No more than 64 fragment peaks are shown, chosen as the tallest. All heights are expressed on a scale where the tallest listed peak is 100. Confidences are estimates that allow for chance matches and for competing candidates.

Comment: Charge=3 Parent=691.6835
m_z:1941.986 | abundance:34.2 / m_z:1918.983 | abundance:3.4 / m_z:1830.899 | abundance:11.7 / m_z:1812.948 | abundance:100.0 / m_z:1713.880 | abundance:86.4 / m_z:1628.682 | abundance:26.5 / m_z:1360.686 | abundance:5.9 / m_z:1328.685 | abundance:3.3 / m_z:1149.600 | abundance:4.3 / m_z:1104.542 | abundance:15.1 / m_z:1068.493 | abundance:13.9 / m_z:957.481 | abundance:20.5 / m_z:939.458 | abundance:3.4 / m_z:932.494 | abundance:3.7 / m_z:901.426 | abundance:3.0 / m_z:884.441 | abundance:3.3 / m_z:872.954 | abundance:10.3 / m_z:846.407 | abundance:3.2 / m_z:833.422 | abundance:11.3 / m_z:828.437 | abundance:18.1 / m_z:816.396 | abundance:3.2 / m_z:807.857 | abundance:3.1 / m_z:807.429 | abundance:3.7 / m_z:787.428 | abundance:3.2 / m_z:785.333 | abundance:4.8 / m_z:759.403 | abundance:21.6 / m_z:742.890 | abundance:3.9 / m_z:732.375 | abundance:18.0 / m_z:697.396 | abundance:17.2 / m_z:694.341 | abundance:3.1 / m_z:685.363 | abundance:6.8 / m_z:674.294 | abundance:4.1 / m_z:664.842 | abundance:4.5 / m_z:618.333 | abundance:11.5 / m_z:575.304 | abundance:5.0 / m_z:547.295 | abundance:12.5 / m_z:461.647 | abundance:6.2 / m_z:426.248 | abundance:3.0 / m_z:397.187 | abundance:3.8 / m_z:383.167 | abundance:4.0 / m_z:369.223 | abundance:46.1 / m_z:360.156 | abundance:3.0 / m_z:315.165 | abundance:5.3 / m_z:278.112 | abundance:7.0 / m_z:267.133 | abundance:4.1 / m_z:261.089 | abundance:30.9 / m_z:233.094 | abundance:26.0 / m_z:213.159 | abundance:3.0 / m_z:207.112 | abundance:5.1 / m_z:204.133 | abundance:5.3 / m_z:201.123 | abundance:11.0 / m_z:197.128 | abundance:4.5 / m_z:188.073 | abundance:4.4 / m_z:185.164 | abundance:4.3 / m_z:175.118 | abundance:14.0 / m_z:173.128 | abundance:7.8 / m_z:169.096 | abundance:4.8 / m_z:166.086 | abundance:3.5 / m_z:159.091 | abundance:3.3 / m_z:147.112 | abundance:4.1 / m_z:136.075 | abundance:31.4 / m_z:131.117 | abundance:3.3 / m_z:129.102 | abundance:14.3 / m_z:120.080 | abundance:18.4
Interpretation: MEVTQRPPMAVTNAVSWR
Certainty: 99%
Also possible: nothing close
Elemental formula: C89H145N27O26S2
Theoretical neutral mass: 2072.0295 Da
Share of listed intensity explained: 51%
Cleavages seen: 12 of 17
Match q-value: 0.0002
Precursor neutral mass: 2072.029 Da
Residues whose order the peaks leave open: T4-Q5, M9-A10, V15-W17
Marked peaks: immonium W at 159.091 | internal VT-28 at 173.128 | y1 at 175.118 | internal VT at 201.123 | a2 at 233.094 | b2 at 261.089 | internal VTN at 315.165 | b3 at 360.156 | internal PPMA at 397.187 | y4 at 547.295 | y5 at 618.333 | y12^2 at 664.842 | y6 at 732.375 | y13^2 at 742.890 | y7-17 at 816.396 | y7 at 833.422 | y8 at 932.494 | b8 at 939.458 | y12 at 1328.685 | y15 at 1713.880 | y16 at 1812.948 | y17 at 1941.986

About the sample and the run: Species: Arabidopsis thaliana. Soluble leaf proteins immunoprecipitated with anti-YFP µMACS beads; TCA precipitation, microwave trypsin digestion, optional Phoenix cleanup; nanoAcquity C18 90-min gradient, Q Exactive DDA top12 HCD; MaxQuant. Cleaved with trypsin. The mass spectrometer used for acquisition was Q Exactive. Fragment peaks have been charge-reduced to 1+ wherever their charge could be determined.